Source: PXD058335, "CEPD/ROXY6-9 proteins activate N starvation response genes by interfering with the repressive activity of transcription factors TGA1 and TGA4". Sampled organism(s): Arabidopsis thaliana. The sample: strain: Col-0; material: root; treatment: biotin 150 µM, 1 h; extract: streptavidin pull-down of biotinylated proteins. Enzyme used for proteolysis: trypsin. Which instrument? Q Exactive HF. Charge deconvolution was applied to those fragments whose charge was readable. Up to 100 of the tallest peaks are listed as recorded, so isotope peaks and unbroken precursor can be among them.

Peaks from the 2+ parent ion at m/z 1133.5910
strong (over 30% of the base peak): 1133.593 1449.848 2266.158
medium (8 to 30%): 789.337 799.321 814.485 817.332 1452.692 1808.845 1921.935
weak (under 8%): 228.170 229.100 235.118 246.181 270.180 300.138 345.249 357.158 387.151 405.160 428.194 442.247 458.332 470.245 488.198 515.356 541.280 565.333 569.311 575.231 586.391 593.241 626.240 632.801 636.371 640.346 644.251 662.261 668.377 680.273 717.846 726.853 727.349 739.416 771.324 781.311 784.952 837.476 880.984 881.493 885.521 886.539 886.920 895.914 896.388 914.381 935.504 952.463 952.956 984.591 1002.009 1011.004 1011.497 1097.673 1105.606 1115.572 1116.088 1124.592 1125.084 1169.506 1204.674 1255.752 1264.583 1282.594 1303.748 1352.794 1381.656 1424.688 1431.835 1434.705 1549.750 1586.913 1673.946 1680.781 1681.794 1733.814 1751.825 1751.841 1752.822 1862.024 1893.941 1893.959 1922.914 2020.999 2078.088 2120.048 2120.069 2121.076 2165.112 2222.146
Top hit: TSSETSSHPPGTIVAPMAGLVVK (0.99)
Calculated monoisotopic mass: 2265.1675 Da | Explained intensity: 93% | Bond coverage: 20 of 22 | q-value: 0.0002
Matched peaks: 1133.593 parent^2+, 2266.158 parent, 1449.848 y15, 817.332 b8, 1452.692 b15, 1808.845 b19, 799.321 b8-18, 789.337 a8, 814.485 y8, 1921.935 b20, 1381.656 b14, 1352.794 y14, 1586.913 y16, 1124.592 parent-18^2+, 246.181 y2, 2020.999 b21, 1125.084 parent-18^2+ M+1, 345.249 y3, 357.158 internal PMAG, 885.521 y9, 1282.594 b13, 1862.024 y19, 1680.781 b17, 1751.825 b18, 1011.004 b21^2+, 515.356 y5, 914.381 b9, 569.311 internal PMAGLV, 470.245 internal PMAGL, 726.853 b15^2+, 1255.752 y13, 300.138 internal APM, 984.591 y10, 1549.750 b16, 2120.069 b22, 1011.497 b21^2+ M+1, 662.261 b7-18, 1431.835 y15-18, 586.391 y6, 895.914 b19-18^2+, 2078.088 y21, 1169.506 b12, 880.984 y18^2+, 837.476 y17^2+, 458.332 y4, 952.463 b20-18^2+, 229.100 internal PM, 717.846 b15-18^2+, 565.333 internal PPGTIV, 1733.814 b18-18, 575.231 b6-18, 727.349 b15^2+ M+1, 680.273 b7, 784.952 y16-18^2+, 1097.673 y11, 1681.794 b17 M+1, 228.170 y2-18, 1893.941 a20, 405.160 b4, 1752.822 b18 M+1, 632.801 b13-18^2+, 881.493 y18^2+ M+1, 2165.112 y22, 2121.076 b22 M+1, 952.956 b20-18^2+ M+1, 1673.946 y17, 488.198 b5-18, 235.118 internal HP, 387.151 b4-18, 1264.583 b13-18, 593.241 b6, 270.180 internal GLV